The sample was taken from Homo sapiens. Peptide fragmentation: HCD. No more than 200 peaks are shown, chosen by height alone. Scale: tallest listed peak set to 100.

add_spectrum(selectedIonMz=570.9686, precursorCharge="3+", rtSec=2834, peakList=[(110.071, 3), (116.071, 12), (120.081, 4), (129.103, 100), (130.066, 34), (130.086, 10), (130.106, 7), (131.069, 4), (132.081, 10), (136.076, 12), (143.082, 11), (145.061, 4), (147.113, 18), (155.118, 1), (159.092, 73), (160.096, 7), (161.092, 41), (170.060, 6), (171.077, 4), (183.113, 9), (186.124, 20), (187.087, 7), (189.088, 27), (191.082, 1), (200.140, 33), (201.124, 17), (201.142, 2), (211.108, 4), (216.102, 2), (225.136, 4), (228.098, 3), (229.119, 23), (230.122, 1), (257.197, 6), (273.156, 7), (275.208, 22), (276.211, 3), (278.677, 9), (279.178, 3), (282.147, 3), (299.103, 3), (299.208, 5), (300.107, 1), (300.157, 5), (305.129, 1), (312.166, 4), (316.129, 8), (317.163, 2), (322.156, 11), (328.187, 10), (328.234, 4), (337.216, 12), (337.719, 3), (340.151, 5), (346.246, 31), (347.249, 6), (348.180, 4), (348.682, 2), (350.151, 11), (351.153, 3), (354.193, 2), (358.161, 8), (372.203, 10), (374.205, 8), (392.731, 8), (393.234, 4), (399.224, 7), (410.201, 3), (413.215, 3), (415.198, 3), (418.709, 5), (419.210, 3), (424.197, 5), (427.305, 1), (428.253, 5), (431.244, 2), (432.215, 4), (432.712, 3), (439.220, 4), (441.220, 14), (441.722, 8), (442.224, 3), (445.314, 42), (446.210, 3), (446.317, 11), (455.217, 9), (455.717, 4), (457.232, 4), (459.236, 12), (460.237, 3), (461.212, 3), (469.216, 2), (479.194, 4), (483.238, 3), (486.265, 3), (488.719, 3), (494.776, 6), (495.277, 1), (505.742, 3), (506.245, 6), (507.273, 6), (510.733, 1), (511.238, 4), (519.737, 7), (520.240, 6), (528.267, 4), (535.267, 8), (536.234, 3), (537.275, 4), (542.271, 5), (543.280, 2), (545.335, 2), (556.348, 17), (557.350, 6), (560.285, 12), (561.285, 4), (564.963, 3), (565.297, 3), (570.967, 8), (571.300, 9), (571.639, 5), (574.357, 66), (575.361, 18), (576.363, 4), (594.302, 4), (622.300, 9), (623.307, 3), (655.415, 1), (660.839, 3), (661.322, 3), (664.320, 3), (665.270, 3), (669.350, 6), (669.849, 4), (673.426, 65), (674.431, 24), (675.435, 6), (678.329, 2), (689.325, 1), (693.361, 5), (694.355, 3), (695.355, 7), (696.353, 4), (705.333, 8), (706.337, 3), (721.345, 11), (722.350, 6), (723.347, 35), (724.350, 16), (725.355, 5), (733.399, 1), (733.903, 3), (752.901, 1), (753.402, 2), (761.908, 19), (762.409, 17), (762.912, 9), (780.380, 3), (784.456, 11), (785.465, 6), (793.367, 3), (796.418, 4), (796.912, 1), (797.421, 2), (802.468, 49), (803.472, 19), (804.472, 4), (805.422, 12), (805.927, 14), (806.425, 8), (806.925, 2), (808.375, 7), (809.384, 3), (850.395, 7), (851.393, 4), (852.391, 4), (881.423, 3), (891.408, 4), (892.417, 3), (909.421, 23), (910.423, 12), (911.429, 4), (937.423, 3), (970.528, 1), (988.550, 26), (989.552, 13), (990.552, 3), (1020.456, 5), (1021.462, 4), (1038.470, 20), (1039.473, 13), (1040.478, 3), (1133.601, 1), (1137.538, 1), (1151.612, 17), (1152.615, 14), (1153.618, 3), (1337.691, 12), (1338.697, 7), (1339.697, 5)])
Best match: TSGKWYWEVEVAKK [0.99]
Formula: C81H119N19O22 | Bond coverage: 13 of 13 | Protein match: E3 ubiquitin-protein ligase TRIM69 (TRIM69, Q86WT6) | Location: 374-387 | Measured neutral mass: 1709.884 Da | Order taken from the database: none
Peaks accounted for: y1-H2O 129.103; y1-NH3 130.086; y1-H2O iso1 130.106; Y immonium 136.076; internal SG 145.061; y1 147.113; W immonium 159.092; W immonium iso1 160.096; a2 161.092; b2-H2O 171.077; internal GK 186.124; b2 189.088; internal AK 200.140; internal EV-CO 201.124; internal AK iso1 201.142; internal EV-H2O 211.108; b3-H2O 228.098; internal EV 229.119; internal EV iso1 230.122; y2-H2O 257.197; internal SGK 273.156; y2 275.208; y2 iso1 276.211; y5-H2O^2 278.677; y5-H2O^2 iso1 279.178; internal EVA-H2O 282.147; internal VAK 299.208; internal EVA 300.157; internal WE 316.129; internal WY-CO 322.156; internal VEV 328.187; y3-H2O 328.234; y6^2 337.216; y6^2 iso1 337.719; internal EVE-H2O 340.151; y3 346.246; y3 iso1 347.249; internal WY 350.151; internal WY iso1 351.153; internal EVE 358.161; internal GKW 372.203; b4 374.205; y7-H2O^2 392.731; y7-H2O^2 iso1 393.234; internal VEVA 399.224; internal WEV 415.198; y4-H2O 427.305; internal EVAK 428.253; y4 445.314; b7-H2O^2 446.210; y4 iso1 446.317; b7^2 455.217; b7^2 iso1 455.717; internal EVEV 457.232; internal SGKW 459.236; internal SGKW iso1 460.237; internal YWE 479.194; y8-NH3^2 486.265; y8^2 494.776; y8^2 iso1 495.277; b8-H2O^2 510.733; b8^2 519.737; b8^2 iso1 520.240; internal GKWY 535.267; internal WYW 536.234; b5-H2O 542.271; y5-H2O 556.348; y5-H2O iso1 557.350; b5 560.285; b5 iso1 561.285; precursor-H2O^3 564.963; precursor-H2O^3 iso1 565.297; precursor^3 570.967; precursor^3 iso1 571.300; precursor^3 iso2 571.639; y5 574.357; y5 iso1 575.361; y5 iso2 576.363; y6-H2O 655.415; y10-NH3^2 660.839; internal WYWE 665.270; y10^2 669.350; y10^2 iso1 669.849; y6 673.426; y6 iso1 674.431; y6 iso2 675.435; a6 695.355; a6 iso1 696.353; b6-H2O 705.333; b6-H2O iso1 706.337; b6 723.347; b6 iso1 724.350; b6 iso2 725.355; y11^2 733.399; y12-H2O^2 752.901; y12-NH3^2 753.402; y12^2 761.908; y12^2 iso1 762.409; y12^2 iso2 762.912; y7-H2O 784.456; y7-H2O iso1 785.465; y13-H2O^2 796.418; y13-H2O^2 iso1 796.912; y7 802.468; y7 iso1 803.472; y7 iso2 804.472; y13^2 805.422; y13^2 iso1 805.927; y13^2 iso2 806.425; y13^2 iso3 806.925; b7-H2O 891.408; b7-H2O iso1 892.417; b7 909.421; b7 iso1 910.423; b7 iso2 911.429; y8 988.550; y8 iso1 989.552; y8 iso2 990.552; b8-H2O 1020.456; b8-H2O iso1 1021.462; b8 1038.470; b8 iso1 1039.473; b8 iso2 1040.478; y9-H2O 1133.601; b9 1137.538; y9 1151.612; y9 iso1 1152.615; y9 iso2 1153.618; y10 1337.691; y10 iso1 1338.697; y10 iso2 1339.697